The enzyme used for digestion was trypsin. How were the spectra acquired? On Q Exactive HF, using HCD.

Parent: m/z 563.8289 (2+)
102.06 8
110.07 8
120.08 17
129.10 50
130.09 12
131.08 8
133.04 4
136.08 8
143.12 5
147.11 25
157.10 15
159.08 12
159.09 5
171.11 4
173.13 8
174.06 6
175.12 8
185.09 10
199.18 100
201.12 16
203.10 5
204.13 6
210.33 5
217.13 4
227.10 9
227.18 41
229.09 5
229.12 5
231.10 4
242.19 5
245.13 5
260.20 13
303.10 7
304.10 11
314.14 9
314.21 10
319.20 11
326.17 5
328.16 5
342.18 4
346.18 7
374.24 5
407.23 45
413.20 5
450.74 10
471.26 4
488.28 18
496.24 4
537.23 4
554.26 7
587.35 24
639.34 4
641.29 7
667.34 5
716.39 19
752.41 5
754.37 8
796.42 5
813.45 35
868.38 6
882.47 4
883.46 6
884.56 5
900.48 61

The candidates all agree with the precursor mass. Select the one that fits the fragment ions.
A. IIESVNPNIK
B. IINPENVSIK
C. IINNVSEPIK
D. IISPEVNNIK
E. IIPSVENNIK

Option D. Number of matched b and y ions: 6 for A, 5 for B, 5 for C, 12 for D and 8 for E.

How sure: 99%
Fragment assignments: 199.18 [a2], 900.48 [y8], 129.10 [y1-H2O], 407.23 [y7^2], 227.18 [b2], 813.45 [y7], 147.11 [y1], 587.35 [y5], 716.39 [y6], 488.28 [y4], 201.12 [internal-IS], 157.10 [internal-SP-CO], 260.20 [y2], 130.09 [y1-NH3], 185.09 [internal-SP], 450.74 [y8^2], 314.21 [b3], 227.10 [internal-PE], 314.14 [internal-SPE], 102.06 [imm E], 173.13 [internal-IS-CO], 554.26 [internal-PEVNN], 883.46 [y8-NH3], 328.16 [internal-VNN], 667.34 [internal-PEVNNI], 374.24 [y3], 326.17 [internal-PEV], 229.12 [internal-EV], 229.09 [internal-NN], 413.20 [internal-SPEV], 242.19 [y2-H2O], 796.42 [y7-NH3], 342.18 [internal-NNI], 882.47 [y8-H2O], 471.26 [y4-NH3]